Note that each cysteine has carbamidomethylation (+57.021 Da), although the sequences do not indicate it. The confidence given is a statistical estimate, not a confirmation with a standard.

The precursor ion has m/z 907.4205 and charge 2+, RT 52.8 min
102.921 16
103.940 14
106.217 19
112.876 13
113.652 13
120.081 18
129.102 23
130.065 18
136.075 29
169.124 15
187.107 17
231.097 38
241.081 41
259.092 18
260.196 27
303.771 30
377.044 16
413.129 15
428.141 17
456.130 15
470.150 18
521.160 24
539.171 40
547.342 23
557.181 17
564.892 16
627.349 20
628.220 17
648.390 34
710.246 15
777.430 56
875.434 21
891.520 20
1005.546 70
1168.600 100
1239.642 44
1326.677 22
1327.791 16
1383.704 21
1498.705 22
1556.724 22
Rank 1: EEGDGSAYDIETSSIIK, almost certain, 99%
PTMs: none
Monoisotopic mass: 1812.8265 Da
Mass error: -0.0 ppm
Explained intensity: 60%
Cleavages seen: 11 of 16
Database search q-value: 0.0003
Protein: Ras-related GTP-binding protein C-like (LOC116300816, A0A6P8IFX9)
Location: 281-297
Measured neutral mass: 1812.826 Da
Marked peaks:
  129.102 y(1)-H2O
  136.075 imm(Y)
  231.097 a(2)
  241.081 b(2)-H2O
  259.092 b(2)
  260.196 y(2)
  413.129 b(4)-H2O
  470.150 b(5)-H2O
  547.342 y(5)
  557.181 b(6)-H2O
  628.220 b(7)-H2O
  648.390 y(6)
  777.430 y(7)
  1005.546 y(9)
  1168.600 y(10)
  1239.642 y(11)
  1326.677 y(12)
  1383.704 y(13)
  1498.705 y(14)

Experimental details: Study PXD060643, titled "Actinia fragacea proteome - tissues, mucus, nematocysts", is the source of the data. The sample was sourced from Actinia fragacea. The sample was digested using trypsin. Instrument for these spectra: Q Exactive HF.